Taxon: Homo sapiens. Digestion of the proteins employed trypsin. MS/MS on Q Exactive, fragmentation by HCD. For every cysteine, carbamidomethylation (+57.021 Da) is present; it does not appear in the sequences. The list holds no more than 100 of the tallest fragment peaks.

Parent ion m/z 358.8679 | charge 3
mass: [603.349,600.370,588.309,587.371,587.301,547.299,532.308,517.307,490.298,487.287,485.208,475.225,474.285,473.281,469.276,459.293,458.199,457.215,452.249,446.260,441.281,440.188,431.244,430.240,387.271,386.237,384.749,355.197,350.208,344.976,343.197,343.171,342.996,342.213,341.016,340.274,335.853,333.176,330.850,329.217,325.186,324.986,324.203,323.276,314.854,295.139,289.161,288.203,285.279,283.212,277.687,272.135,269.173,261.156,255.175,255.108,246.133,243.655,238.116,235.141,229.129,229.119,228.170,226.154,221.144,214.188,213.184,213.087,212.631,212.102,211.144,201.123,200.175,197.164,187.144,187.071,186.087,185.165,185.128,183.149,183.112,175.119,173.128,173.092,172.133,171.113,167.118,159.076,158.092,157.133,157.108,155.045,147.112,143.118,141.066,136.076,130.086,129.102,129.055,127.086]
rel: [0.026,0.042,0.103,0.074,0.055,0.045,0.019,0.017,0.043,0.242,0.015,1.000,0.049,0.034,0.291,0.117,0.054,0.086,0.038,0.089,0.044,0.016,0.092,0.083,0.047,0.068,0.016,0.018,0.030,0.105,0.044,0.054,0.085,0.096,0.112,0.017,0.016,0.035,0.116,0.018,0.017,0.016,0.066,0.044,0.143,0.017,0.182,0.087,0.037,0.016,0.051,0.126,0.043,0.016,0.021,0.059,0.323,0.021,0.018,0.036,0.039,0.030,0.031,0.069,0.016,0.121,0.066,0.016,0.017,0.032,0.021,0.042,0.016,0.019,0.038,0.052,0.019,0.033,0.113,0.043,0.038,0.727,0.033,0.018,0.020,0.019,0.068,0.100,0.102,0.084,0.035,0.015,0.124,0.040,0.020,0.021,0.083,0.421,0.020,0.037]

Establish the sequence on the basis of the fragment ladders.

With a charge of 3+, the precursor at m/z 358.8679 amounts to 1073.582 Da as a neutral molecule.

y series | from C-terminus | start H2O + H+ (19.018):
y1 175.119: +156.101 = R
y2 289.161: +114.042 = N
y 475.225: +186.064 = a mass that would fit W, or A + D, or E + G
y 588.309: +113.084 = L/I
From the end of the y ladder to the whole peptide (MH+): 486.28 = a stretch that the mass alone does not identify

The b-ion series, read from the N-terminus, with a start of 1.007 (one proton):
b2 228.170: +227.163 = a mass that would fit K + V
b3 329.217: +101.047 = T
b4 386.237: +57.020 = G
b5 487.287: +101.050 = T
b6 600.370: +113.083 = L/I

The steps fix <227.163>TGTL<186.064>NR, where a mass stands for residues that they leave open. Each L may be isoleucine.

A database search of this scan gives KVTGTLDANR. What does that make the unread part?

- KV: calculated 227.163, observed 227.163
- DA: calculated 186.064, observed 186.064
The whole peptide comes to 1073.583 Da, against 1073.582 measured.

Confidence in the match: 0.99
Ion assignments:
| m/z | ion |
|---|---|
| 475.225 | y4 |
| 175.119 | y1 |
| 469.276 | b5-H2O |
| 487.287 | b5 |
| 289.161 | y2 |
| 272.135 | y2-NH3 |
| 459.293 | a5 |
| 588.309 | y5 |
| 158.092 | y1-NH3 |
| 159.076 | int TG |
| 457.215 | y4-H2O |
| 386.237 | b4 |
| 343.171 | y3-NH3 |
| 458.199 | y4-NH3 |
| 187.071 | int DA |
| 201.123 | int VT |
| 600.370 | b6 |
| 183.112 | int VT-H2O |
| 235.141 | b5-H2O^2 |
| 157.108 | y1-H2O |
| 173.128 | int VT-CO |
| 228.170 | b2 |
| 229.119 | int LD |
| 211.144 | b2-NH3 |
| 141.066 | int TG-H2O |
| 186.087 | int AN |
| 238.116 | y4^2 |
| 329.217 | b3 |
| 200.175 | a2 |